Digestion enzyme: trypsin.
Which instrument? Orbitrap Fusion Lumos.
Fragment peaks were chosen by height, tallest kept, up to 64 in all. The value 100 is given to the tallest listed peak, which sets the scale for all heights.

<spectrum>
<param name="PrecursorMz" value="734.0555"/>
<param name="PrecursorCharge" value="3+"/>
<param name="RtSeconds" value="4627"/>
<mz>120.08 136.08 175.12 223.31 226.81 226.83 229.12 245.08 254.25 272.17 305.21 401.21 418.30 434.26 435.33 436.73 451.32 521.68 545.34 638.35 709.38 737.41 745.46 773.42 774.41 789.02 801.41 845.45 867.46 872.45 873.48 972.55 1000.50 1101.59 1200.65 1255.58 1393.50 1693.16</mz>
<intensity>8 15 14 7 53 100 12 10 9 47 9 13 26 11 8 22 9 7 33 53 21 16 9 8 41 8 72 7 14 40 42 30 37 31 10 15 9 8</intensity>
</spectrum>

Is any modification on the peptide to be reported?
Modified: yes (a TMTpro tag on the N-terminus).

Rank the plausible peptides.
{"[TMTpro]-EFGYAQVEVVNDSALVR": 0.99}

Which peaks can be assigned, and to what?
120.08 Imm-F, 136.08 Imm-Y, 175.12 y1, 229.12 int VE, 305.21 intact tag, 434.26 b1, 545.34 y5, 638.35 b3, 773.42 a4, 774.41 y7, 801.41 b4, 872.45 b5, 873.48 y8, 972.55 y9, 1000.50 b6, 1101.59 y10, 1200.65 y11

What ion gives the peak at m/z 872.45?
Assignment for m/z 872.45: b5, i.e. the first 5 residues (EFGYA), charge 1+.

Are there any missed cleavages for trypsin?
The peptide contains none.

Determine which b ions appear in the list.
b1, b3, b4, b5 and b6.

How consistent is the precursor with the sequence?
Theoretical m/z 734.0572; mass error -2.3 ppm.